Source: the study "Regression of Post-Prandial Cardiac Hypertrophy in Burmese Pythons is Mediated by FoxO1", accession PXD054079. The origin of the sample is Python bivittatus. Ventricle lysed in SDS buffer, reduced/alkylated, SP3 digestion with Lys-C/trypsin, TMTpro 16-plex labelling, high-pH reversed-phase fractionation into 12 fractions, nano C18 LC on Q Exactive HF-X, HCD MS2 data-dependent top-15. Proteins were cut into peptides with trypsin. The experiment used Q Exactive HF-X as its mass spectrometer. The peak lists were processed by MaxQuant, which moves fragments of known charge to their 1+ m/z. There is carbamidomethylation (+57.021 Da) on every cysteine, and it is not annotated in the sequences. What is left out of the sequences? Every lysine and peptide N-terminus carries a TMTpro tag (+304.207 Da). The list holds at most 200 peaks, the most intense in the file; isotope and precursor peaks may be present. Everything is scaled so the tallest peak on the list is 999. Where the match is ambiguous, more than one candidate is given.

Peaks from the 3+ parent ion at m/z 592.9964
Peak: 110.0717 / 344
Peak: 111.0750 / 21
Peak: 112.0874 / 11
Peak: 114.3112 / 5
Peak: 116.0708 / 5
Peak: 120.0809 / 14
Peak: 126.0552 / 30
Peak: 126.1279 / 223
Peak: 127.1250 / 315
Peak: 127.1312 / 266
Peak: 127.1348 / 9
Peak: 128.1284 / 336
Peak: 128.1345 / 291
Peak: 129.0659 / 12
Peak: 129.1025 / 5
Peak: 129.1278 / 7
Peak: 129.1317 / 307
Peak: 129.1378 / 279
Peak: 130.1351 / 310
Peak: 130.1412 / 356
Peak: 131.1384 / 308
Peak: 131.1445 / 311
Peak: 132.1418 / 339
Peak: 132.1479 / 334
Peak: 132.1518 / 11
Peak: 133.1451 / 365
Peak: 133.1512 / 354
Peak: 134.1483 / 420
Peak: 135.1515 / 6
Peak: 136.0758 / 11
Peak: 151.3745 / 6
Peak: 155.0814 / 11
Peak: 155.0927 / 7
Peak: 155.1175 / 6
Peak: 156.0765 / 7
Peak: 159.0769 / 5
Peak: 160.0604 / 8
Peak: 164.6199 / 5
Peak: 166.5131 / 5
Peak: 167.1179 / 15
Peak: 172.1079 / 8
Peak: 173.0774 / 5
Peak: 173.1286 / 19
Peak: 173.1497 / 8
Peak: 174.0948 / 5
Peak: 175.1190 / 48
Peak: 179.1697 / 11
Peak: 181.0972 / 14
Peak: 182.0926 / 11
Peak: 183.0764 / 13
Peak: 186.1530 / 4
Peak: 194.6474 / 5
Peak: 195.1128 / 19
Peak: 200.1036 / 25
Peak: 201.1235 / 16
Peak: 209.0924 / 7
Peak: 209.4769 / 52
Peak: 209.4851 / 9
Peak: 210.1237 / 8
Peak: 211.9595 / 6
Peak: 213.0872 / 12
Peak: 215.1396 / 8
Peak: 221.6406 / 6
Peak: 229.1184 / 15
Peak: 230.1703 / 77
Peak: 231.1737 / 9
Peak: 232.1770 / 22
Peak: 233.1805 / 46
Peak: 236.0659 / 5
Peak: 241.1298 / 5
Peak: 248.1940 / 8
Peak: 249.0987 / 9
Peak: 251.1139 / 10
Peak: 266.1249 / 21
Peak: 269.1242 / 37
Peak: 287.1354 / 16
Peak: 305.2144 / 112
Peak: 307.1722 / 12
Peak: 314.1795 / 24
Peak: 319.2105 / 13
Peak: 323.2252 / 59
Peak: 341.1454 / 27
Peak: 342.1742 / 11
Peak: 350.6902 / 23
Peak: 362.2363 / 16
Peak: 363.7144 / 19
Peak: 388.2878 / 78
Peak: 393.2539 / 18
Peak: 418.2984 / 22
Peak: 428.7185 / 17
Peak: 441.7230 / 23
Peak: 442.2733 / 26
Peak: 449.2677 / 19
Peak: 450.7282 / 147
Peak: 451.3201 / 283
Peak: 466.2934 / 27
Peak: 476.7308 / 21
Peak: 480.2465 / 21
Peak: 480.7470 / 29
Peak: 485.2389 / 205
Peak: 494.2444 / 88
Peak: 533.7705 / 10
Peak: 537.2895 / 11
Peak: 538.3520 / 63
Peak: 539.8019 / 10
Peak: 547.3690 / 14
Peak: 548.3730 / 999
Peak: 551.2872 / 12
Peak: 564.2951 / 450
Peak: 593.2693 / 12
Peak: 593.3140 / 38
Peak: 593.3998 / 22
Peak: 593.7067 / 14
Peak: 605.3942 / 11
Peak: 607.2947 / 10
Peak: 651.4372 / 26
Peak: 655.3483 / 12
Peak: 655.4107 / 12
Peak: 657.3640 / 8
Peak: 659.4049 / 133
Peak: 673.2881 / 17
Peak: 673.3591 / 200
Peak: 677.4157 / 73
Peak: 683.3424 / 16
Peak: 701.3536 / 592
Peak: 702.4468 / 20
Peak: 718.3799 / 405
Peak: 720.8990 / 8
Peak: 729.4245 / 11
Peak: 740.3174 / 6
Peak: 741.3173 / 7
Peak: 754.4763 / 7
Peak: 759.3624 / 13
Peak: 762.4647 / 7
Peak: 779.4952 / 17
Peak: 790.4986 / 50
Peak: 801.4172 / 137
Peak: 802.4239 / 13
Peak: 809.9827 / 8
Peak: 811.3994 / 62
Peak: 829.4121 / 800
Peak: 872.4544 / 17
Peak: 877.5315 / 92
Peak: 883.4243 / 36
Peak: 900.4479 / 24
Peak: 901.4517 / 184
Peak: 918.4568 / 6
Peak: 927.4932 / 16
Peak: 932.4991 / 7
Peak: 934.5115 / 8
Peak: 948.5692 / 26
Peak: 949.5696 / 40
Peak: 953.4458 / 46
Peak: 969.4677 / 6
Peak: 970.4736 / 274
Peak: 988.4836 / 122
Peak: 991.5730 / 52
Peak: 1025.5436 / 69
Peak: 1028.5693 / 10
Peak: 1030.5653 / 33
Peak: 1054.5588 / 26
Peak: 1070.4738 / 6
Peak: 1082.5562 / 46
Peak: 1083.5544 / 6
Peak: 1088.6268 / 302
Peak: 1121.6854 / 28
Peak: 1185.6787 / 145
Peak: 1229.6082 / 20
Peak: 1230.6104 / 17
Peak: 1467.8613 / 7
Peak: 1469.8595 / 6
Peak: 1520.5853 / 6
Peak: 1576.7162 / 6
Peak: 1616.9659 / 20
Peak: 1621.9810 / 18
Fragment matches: y1 at 451.3201 | y2 at 548.3730 | y3 at 677.4157 | y4 at 790.4986 | y5 at 877.5315 | y6 at 948.5692 | b1 at 362.2363 | b2 at 449.2677 | b3 at 564.2951 | b4 at 701.3536 | b5 at 829.4121 | b6 at 900.4479 | b6 2+ at 450.7282 | b7 2+ at 494.2444 | b9 at 1229.6082 | y3-H2O at 659.4049 | b4-H2O at 683.3424 | b4-H2O 2+ at 342.1742 | b5-H2O at 811.3994 | b6-NH3 at 883.4243 | b6-H2O 2+ at 441.7230 | b7-H2O at 969.4677 | b7-H2O 2+ at 485.2389 | b8-H2O at 1082.5562 | a4 at 673.3591 | a5 at 801.4172 | a6 at 872.4544 | int AS at 159.0769 | int QA-CO at 172.1079 | int SL-CO at 173.1286 | int QA at 200.1036 | int SL at 201.1235 | int HQ at 266.1249 | int QAS-H2O at 269.1242 | int QAS at 287.1354 | immonium H at 110.0717 | cleaved tag at 305.2144 | tag reporter at 126.1279 | tag reporter at 127.1250 | tag reporter at 127.1312 | tag reporter at 127.1348 | tag reporter at 128.1284 | tag reporter at 128.1345 | tag reporter at 129.1278 | tag reporter at 129.1317 | tag reporter at 129.1378 | tag reporter at 130.1351 | tag reporter at 130.1412 | tag reporter at 131.1384 | tag reporter at 131.1445 | tag reporter at 132.1418 | tag reporter at 132.1479 | tag reporter at 132.1518 | tag reporter at 133.1451 | tag reporter at 133.1512 | tag reporter at 134.1483 | tag reporter at 135.1515 | immonium H iso1 at 111.0750 | a5 iso1 at 802.4239 | b8-H2O iso1 at 1083.5544 | b9 iso1 at 1230.6104
Candidate: GSDHQASLEPK (almost certain)
Modified residues: only the fixed ones
Elemental formula: C64[13C]14H127N17[15N]4O25
Calculated mass: 1775.9663 Da
Error: +0.6 ppm
Explained intensity: 76%
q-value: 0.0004
Protein match: N-acetylneuraminate-9-phosphate synthase (NANS, A0A9F2QW65)
Taxon: Python bivittatus
Neutral mass: 1775.967 Da